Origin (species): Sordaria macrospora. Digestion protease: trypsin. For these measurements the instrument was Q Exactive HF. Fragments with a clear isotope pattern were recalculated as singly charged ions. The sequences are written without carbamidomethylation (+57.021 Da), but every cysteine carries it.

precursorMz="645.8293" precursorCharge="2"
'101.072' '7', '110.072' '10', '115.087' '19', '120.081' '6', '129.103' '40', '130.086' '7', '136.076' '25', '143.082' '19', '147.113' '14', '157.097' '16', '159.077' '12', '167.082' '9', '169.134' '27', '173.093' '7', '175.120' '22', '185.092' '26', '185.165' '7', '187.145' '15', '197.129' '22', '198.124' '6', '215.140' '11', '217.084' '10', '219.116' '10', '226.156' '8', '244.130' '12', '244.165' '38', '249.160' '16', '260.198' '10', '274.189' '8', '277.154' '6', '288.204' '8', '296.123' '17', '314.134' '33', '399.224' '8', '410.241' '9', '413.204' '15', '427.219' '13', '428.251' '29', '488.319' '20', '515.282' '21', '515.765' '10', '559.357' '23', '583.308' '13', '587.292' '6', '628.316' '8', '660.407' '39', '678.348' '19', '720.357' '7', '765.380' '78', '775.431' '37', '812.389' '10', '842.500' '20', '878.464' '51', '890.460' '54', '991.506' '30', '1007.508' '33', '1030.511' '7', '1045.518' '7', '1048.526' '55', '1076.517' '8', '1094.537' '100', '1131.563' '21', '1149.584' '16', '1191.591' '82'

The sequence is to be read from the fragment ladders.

Neutral precursor mass: 1289.644 Da, from m/z 645.8293 at charge 2+.

y ions: C-terminus first, starting mass water plus a proton (19.018):
y1 147.113: +128.095 = K
y2 244.165: +97.052 = P
y4 428.251: +184.086 = a gap that fits P + S (order open)
y5 515.282: +87.031 = S
y6 678.348: +163.066 = Y
y7 765.380: +87.032 = S
y8 878.464: +113.084 = L/I
y9 1007.508: +129.044 = E
y10 1094.537: +87.029 = S
y11 1191.591: +97.054 = P
From the final y ion to the full peptide (MH+): 99.06 = V

From a start of one proton (1.007), the b ions read from the N-terminal end:
b2 197.129: +196.122 = a gap that fits P + V (order open)
b4 413.204: +216.075 = a gap that fits D + T, or E + S (order open)

Putting the steps together: VPSELSYS[184.086 Da]PK. This is not a full sequence. L stands for leucine or isoleucine, which have the same mass.

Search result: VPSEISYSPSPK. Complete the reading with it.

PS weighs 184.085, for the gap of 184.086.
Whole peptide: calculated 1289.650 Da, measured 1289.644.

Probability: 99%
Peak annotations:
- y1-H2O, 129.10
- y1-NH3, 130.09
- Imm-Y, 136.08
- y1, 147.11
- internal PS-CO, 157.10
- internal PS-H2O, 167.08
- a2, 169.13
- internal PS, 185.09
- b2, 197.13
- internal SE, 217.08
- y2-H2O, 226.16
- y2, 244.17
- internal PSE-H2O, 296.12
- internal PSE, 314.13
- y4-H2O, 410.24
- b4, 413.20
- internal PSEI, 427.22
- y4, 428.25
- y5, 515.28
- y11-H2O^2+, 587.29
- y6, 678.35
- y7, 765.38
- y8, 878.46
- y9, 1007.51
- y10, 1094.54
- y11, 1191.59